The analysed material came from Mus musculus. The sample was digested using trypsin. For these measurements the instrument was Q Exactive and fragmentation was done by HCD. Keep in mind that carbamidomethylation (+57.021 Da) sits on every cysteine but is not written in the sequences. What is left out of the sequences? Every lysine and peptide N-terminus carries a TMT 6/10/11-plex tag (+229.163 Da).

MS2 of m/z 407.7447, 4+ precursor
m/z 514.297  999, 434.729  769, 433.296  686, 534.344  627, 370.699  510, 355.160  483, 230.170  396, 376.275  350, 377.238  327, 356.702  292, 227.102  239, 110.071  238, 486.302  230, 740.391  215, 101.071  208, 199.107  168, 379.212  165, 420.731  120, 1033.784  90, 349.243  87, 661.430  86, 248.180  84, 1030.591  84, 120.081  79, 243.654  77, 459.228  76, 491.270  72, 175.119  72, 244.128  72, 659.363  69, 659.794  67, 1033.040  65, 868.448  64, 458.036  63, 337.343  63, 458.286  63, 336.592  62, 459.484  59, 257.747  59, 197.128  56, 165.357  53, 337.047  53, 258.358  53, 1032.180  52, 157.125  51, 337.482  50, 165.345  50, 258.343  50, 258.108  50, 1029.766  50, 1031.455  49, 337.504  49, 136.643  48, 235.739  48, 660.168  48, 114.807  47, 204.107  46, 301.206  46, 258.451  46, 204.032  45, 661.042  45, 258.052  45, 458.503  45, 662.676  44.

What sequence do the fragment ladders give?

The precursor at m/z 407.7447 with charge 4+ has a neutral mass of 1626.950 Da.

y ladder as read from the C-terminus, with water plus a proton (19.018) as the base:
y1 376.275: +357.257 = K(+229.16)
y2 433.296: +57.021 = G
y3 534.344: +101.048 = T
From the last y ion to the whole peptide (MH+): 1093.61 = a gap, left open

We read the b series from the N-terminus, starting from a proton (1.007):
b1 377.238: +376.231 = F with the terminal +229.16
b2 514.297: +137.059 = H
b4 740.391: +226.094 = perhaps E + P (order unknown)
b5 868.448: +128.057 = Q

Given the precursor mass, the b ion at 868.448 and the y ion at 534.344 break bonds that are 226.17 apart: perhaps L/I + L/I

The steps fix FH[226.094 Da]Q[226.17 Da]TGK, where a mass stands for residues that they leave open.

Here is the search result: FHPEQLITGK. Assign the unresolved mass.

Gap 226.094 -> PE (226.095)
Gap 226.17 -> LI (226.168)
The whole peptide comes to 1626.950 Da, against 1626.950 measured.

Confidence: 99%
Marked peaks:
  101.071 Imm-Q
  110.071 Imm-H
  120.081 Imm-F
  199.107 internal PE-CO
  227.102 internal PE
  230.170 whole tag
  258.108 internal EQ
  349.243 a1+
  355.160 internal PEQ
  370.699 b4++
  376.275 y1+
  377.238 b1+
  433.296 y2+
  434.729 b5++
  486.302 a2+
  491.270 b6++
  514.297 b2+
  534.344 y3+
  740.391 b4+
  868.448 b5+